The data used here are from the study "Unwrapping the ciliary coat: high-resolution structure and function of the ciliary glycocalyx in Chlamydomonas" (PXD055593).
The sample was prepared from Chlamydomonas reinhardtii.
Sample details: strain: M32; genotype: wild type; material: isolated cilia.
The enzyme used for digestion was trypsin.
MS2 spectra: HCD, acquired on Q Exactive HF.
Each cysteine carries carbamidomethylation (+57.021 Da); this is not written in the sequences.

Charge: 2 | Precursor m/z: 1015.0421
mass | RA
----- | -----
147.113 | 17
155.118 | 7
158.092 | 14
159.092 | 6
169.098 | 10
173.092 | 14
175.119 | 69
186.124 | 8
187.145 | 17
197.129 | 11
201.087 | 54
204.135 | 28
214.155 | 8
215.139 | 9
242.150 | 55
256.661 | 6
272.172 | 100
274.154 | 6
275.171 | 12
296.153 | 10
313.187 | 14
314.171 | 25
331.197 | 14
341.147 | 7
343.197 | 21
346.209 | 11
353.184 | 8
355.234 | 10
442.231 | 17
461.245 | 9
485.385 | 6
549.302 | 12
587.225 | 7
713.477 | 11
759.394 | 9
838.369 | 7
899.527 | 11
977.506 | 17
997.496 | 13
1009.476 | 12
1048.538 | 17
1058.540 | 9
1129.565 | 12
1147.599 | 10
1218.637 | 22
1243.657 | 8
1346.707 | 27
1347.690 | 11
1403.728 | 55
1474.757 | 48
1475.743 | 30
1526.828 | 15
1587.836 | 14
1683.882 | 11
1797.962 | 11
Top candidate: AELQLAGGAAVAPVAGGVEAAGK with a sodium ion in place of a proton (+21.982 Da); the site is not settled
P(correct): 90%
Organism: Chlamydomonas reinhardtii; Precursor neutral mass: 2028.070 Da
Identified fragments: y1 at 147.11 | a2 at 173.09 | y2-H2O at 186.12 | b2 at 201.09 | y2 at 204.14 | int LAG at 242.15 | y3 at 275.17 | int QLA at 313.19 | b3 at 314.17 | y4 at 346.21 | int LQL at 355.23 | b4 at 442.23 | y11 at 977.51 | y12 at 1048.54 | y13 at 1147.60 | y14 at 1218.64 | y16 at 1346.71 | y17 at 1403.73 | y18 at 1474.76 | y19 at 1587.84 | b19 at 1683.88